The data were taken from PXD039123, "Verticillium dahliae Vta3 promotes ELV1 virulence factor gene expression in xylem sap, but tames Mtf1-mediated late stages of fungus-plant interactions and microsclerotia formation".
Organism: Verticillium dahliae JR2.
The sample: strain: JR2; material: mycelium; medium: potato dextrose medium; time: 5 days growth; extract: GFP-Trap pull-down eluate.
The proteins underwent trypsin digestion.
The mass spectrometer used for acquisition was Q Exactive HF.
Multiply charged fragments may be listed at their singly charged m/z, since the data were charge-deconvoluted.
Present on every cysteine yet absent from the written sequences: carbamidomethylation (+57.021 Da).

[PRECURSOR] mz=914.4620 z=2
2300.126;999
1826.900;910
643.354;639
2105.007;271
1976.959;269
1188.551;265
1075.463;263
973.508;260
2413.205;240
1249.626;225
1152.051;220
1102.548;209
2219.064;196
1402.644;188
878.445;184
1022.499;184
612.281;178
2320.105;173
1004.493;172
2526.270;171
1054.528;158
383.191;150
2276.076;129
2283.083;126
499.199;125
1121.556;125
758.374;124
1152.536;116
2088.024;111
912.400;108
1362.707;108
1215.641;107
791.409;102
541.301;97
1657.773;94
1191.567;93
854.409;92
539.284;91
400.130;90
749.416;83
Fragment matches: {"541.301": "b6", "912.400": "y8", "1075.463": "y9", "1188.551": "y10", "1402.644": "y12"}
Sequence: LGGVVDVLYTNQASQLE and a sodium ion in place of a proton (+21.982 Da), position not fixed by the fragments
ID confidence: 40%
Measured neutral mass: 1826.909 Da